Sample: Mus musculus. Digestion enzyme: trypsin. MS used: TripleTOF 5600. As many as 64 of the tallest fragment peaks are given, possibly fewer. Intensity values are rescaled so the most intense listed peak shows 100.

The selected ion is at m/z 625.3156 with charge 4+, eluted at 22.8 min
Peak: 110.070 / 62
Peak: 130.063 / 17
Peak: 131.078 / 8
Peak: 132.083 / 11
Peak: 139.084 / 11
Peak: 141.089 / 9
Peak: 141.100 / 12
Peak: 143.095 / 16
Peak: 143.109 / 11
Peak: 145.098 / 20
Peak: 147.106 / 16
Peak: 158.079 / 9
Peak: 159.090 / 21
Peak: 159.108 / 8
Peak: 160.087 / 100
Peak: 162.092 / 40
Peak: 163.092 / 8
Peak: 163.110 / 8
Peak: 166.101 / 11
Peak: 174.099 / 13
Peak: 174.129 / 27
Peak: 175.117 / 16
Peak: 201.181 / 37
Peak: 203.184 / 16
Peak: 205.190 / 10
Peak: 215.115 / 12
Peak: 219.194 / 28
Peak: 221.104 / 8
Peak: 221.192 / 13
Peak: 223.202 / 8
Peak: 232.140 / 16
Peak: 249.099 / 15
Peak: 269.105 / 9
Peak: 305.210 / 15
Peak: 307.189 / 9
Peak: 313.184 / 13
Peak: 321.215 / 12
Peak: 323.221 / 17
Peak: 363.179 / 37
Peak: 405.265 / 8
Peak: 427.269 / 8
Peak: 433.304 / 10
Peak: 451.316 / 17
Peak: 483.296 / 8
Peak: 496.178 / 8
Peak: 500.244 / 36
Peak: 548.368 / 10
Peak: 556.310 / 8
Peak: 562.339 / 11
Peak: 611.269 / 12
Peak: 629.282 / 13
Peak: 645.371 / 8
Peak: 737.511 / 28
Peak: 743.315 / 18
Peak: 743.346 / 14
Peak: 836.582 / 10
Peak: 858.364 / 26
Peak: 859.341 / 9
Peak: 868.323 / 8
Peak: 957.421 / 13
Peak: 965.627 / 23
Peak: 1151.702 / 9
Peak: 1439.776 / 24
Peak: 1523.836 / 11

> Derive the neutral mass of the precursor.
2497.233 Da = 4 × (m/z − 1.00728).

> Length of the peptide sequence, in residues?
Residues: 16.

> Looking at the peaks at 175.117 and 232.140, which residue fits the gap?
Taking the difference yields 57.023, in agreement with glycine (G), residue mass 57.021.

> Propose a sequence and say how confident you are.
[+304.2054]-K[+304.2054]VEWSSDTVDNEHMGR, secure, 99%

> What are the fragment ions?
m/z 110.070: immonium H
m/z 159.090: immonium W
m/z 175.117: y1
m/z 215.115: y2-NH3
m/z 232.140: y2
m/z 305.210: intact tag
m/z 363.179: y3
m/z 496.178: DNEH internal
m/z 500.244: y4
m/z 611.269: y5-H2O
m/z 629.282: y5
m/z 737.511: b1
m/z 743.315: y6
m/z 836.582: b2
m/z 858.364: y7
m/z 957.421: y8
m/z 965.627: b3
m/z 1151.702: b4
m/z 1523.836: b8-H2O